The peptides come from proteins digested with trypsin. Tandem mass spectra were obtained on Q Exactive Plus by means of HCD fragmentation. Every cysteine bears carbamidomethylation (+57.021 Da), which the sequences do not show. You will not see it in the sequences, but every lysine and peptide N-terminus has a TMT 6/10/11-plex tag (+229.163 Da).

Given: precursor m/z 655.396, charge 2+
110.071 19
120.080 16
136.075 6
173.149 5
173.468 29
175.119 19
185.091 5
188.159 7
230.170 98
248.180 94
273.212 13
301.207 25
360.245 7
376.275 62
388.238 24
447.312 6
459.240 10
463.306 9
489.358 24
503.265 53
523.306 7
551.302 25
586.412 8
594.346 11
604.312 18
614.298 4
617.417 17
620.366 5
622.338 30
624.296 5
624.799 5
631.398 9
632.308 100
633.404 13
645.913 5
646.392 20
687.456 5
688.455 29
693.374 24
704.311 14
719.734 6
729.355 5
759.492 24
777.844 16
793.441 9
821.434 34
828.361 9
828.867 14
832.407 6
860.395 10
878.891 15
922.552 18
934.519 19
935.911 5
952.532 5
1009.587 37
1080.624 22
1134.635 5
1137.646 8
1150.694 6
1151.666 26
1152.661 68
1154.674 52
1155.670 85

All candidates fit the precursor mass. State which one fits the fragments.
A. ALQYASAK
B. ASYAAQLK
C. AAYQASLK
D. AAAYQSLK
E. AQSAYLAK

B - ASYAAQLK. Matching the b and y ions to the spectrum gives 5 for A, 14 for B, 6 for C, 6 for D and 5 for E.

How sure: almost certain
Identified fragments: 136.075: imm Y, 230.170: cleaved tag, 273.212: a1, 301.207: b1, 360.245: a2, 376.275: y1, 388.238: b2, 489.358: y2, 523.306: a3, 551.302: b3, 594.346: a4, 617.417: y3, 622.338: b4, 646.392: p-H2O++, 688.455: y4, 693.374: b5, 759.492: y5, 793.441: a6, 821.434: b6, 922.552: y6, 934.519: b7, 1009.587: y7